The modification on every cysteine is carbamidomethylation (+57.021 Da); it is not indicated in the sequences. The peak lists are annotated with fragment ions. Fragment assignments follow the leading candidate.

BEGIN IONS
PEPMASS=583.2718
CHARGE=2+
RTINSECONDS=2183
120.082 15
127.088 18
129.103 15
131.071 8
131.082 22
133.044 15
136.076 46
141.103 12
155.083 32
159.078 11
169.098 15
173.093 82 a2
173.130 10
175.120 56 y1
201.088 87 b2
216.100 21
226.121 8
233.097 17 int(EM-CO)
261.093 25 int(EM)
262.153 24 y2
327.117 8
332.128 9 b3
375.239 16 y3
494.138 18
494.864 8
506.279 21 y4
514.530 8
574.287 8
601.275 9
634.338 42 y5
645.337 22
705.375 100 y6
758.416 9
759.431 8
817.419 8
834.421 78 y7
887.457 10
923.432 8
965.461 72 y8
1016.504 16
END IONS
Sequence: AEMEAQMLSR
Posterior probability: 99%
PTMs: none
Formula: C46H80N14O17S2
Theoretical neutral mass: 1164.5267 Da
Precursor neutral mass: 1164.529 Da

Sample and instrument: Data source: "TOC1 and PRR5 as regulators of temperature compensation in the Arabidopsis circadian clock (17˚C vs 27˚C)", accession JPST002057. The biological material was derived from Arabidopsis thaliana. The study asks how the Arabidopsis circadian clock keeps a near-24 h period across ambient temperatures, focusing on the clock repressors TOC1 and PRR5 and their temperature-dependent ubiquitination and degradation by the E3 ligase LKP2. Proteins were proteolysed with trypsin. The mass spectrometer used was Orbitrap Exploris 480, with HCD as the fragmentation method.